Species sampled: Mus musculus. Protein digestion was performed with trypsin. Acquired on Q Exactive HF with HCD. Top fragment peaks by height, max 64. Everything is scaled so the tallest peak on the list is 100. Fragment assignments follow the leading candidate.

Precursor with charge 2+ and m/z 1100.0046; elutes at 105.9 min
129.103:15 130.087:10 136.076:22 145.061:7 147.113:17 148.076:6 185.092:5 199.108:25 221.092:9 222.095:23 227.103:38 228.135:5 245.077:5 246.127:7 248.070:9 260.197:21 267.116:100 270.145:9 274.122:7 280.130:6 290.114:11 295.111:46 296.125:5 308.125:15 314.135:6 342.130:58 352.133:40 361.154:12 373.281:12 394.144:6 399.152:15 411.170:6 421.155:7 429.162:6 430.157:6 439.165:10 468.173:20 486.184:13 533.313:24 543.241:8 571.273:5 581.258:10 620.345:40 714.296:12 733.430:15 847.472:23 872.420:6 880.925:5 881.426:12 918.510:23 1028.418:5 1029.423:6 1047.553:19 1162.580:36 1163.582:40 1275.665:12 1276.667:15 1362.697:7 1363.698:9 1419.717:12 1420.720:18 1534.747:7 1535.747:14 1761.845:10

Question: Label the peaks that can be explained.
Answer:
ion	m/z
y(1)-H2O	129.103
y(1)-NH3	130.087
imm Y	136.076
internal GS	145.061
y(1)	147.113
internal SP	185.092
internal PE-CO	199.108
internal YG	221.092
internal PE	227.103
internal NL	228.135
internal ED	245.077
internal C[+57.0215]I-CO	246.127
internal SC[+57.0215]	248.070
y(2)	260.197
a(2)	267.116
internal C[+57.0215]I	274.122
internal YGS-H2O	290.114
b(2)	295.111
internal SPE-H2O	296.125
internal YGS	308.125
internal SPE	314.135
internal PED	342.130
b(3)	352.133
internal LSC[+57.0215]	361.154
y(3)	373.281
internal PEDG	399.152
a(4)	411.170
b(4)-H2O	421.155
internal SPED	429.162
internal DEAN	430.157
b(4)	439.165
internal PEDGS	486.184
y(4)	533.313
y(5)	620.345
y(6)	733.430
y(7)	847.472
y(16) 2+	880.925
y(8)	918.510
y(9)	1047.553
y(10)	1162.580
y(10) isotope	1163.582
y(11)	1275.665
y(11) isotope	1276.667
y(12)	1362.697
y(12) isotope	1363.698
y(13)	1419.717
y(13) isotope	1420.720
y(14)	1534.747

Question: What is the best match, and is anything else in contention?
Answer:
  MYGSPEDGSIDEANLSC[+57.0215]ILK (0.99)

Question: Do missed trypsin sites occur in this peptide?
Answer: None were missed.